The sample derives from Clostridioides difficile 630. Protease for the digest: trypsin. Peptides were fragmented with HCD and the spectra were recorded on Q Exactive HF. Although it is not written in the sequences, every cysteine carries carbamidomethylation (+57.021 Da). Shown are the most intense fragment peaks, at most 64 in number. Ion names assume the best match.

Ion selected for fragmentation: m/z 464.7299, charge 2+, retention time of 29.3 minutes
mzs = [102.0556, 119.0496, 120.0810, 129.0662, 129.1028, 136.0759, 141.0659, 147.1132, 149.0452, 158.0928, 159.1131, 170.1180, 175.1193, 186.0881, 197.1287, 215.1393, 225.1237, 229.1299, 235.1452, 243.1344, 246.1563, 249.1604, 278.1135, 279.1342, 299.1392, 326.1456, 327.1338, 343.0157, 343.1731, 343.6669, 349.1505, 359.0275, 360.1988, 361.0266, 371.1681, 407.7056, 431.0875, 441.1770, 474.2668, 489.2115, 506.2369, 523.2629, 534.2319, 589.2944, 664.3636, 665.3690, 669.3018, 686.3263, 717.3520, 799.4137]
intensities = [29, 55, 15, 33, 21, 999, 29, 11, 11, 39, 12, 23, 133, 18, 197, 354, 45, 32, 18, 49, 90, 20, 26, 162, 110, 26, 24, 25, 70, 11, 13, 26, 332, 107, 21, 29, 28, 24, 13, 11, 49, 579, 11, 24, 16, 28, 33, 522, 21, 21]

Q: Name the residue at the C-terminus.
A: R, arginine.

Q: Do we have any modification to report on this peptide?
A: No, there is none to report.

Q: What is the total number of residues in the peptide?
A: It contains 7 residues.

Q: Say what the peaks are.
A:
a1 102.0556
immonium Y 136.0759
y1-NH3 158.0928
y1 175.1193
int NA 186.0881
a2 215.1393
b2-H2O 225.1237
y2-NH3 229.1299
b2 243.1344
y2 246.1563
int YN 278.1135
int YY-CO 299.1392
int YY 327.1338
y3-NH3 343.1731
y5 2+ 343.6669
int YNA 349.1505
y3 360.1988
int YYN 441.1770
y4-NH3 506.2369
y4 523.2629
y5-NH3 669.3018
y5 686.3263
y6 799.4137

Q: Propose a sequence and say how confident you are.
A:
- ELYYNAR | 0.99

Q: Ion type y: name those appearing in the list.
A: y1, y2, y3, y4, y5 and y6.

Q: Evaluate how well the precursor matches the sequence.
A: Calc. m/z 464.7298, error +0.2 ppm.